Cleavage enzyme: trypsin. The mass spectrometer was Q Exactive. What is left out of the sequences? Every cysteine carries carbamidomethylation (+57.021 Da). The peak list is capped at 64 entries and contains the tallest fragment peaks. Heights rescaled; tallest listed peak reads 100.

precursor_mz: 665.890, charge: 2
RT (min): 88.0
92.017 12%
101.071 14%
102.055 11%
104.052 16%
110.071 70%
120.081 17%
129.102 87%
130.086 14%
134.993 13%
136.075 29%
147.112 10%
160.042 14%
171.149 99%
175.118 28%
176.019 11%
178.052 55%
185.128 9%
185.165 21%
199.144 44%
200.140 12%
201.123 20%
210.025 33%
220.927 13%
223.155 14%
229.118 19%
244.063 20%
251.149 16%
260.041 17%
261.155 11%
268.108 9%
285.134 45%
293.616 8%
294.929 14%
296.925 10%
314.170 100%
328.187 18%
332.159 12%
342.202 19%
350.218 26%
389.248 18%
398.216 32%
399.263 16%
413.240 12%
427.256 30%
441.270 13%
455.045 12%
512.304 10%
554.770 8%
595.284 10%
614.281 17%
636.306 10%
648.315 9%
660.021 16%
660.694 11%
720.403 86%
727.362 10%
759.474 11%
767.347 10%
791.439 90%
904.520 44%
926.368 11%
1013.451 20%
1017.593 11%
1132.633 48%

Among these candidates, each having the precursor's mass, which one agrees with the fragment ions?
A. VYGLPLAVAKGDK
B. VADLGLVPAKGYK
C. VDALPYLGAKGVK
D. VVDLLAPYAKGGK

D - VVDLLAPYAKGGK.

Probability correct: 99%
Marked peaks: {"b3": 314.17, "a2": 171.15, "y8": 791.44, "y1-H2O": 129.10, "y7": 720.40, "y11": 1132.63, "y9": 904.52, "b2": 199.14, "b4": 427.26, "imm Y": 136.08, "internal-DL-CO": 201.12, "internal-DLL": 342.20, "internal-DL": 229.12, "internal-VDL": 328.19, "y4": 389.25, "y1-NH3": 130.09, "internal-VDLL": 441.27, "internal-APY": 332.16, "internal-DLLA": 413.24, "internal-AK": 200.14, "y3": 261.16, "y1": 147.11, "internal-LA": 185.13}
Further peaks fit a co-eluting peptide: VIHLFDEKGNDLGNMHR, 3+, precursor 665.67. Ions: y1 175.12, b3 350.22, y5 614.28, y6 727.36, y9 1013.45